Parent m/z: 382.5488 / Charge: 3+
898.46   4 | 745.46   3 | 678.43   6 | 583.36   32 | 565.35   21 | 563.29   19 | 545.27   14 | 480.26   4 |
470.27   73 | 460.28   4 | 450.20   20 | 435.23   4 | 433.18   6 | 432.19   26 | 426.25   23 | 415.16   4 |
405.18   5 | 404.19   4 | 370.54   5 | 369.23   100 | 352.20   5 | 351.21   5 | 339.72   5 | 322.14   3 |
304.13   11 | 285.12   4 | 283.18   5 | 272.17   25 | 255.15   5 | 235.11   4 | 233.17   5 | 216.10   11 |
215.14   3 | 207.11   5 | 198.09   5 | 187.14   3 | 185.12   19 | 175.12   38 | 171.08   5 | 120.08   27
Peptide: QSSFILTPPR, almost certain
Modified residues: none | Calculated mass: 1144.6241 Da | Precursor error: +0.4 ppm | Intensity explained: 88% | Protein's organism: Homo sapiens
Interpreted peaks:
369.23 y3
470.27 y4
175.12 y1
583.36 y5
120.08 imm F
432.19 b4-18
272.17 y2
565.35 y5-18
450.20 b4
185.12 y3^2+
563.29 b5
545.27 b5-18
216.10 b2
304.13 int. SSF-18
678.43 y6-18
433.18 b4-17
207.11 int. SF-28
198.09 b2-18
352.20 y3-17
351.21 y3-18
255.15 y2-17
339.72 y6-18^2+
283.18 y5-18^2+
285.12 b3-18
435.23 int. SSFI
235.11 int. SF
187.14 int. LT-28
215.14 int. LT
322.14 int. SSF

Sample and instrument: Species sampled: Homo sapiens. Cleavage enzyme: trypsin. Method used for fragmentation: HCD.